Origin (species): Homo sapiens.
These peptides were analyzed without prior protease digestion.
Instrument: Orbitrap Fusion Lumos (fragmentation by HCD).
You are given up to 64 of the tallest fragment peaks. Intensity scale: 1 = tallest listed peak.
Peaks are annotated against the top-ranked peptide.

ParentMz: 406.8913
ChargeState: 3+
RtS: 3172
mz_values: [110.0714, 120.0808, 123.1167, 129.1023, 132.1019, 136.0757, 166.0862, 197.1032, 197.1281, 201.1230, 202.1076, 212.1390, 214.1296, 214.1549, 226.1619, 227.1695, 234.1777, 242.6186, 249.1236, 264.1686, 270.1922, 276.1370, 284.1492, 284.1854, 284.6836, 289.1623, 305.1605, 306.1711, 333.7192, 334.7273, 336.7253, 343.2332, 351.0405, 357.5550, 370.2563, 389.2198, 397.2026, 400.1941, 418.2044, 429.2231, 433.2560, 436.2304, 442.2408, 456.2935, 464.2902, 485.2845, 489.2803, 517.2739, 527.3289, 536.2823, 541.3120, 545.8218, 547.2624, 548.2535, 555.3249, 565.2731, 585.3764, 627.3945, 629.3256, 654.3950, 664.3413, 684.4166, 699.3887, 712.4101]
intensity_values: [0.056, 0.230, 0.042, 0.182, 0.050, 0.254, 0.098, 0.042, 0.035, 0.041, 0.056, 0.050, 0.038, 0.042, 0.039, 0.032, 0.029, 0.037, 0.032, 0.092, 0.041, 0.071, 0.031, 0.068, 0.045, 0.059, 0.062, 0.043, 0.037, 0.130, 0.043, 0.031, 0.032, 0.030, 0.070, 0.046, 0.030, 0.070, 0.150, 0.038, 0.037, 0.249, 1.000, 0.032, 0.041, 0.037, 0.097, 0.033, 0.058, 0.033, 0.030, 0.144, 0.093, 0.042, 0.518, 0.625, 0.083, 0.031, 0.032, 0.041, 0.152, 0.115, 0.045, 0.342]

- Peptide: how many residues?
  The peptide has 10 residues.

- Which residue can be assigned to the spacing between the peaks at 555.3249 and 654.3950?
  The distance between the peaks is 99.0701, which fits the residue mass of valine (V), 99.0684.

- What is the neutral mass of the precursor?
  Taking the proton mass 1.00728 off the m/z and then multiplying by 3 gives 1217.652 Da.

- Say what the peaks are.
  442.2408,b4
565.2731,y4
555.3249,b5
436.2304,y3
120.0808,Imm-F
664.3413,y5
166.0862,y1
547.2624,y4-H2O
400.1941,internal-ENR
305.1605,y2-NH3
527.3289,a5
389.2198,y6²⁺
197.1032,b2-NH3
270.1922,internal-RI
654.3950,b6
214.1296,b2

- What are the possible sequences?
  GRIDIVENRF
Certainty: 99%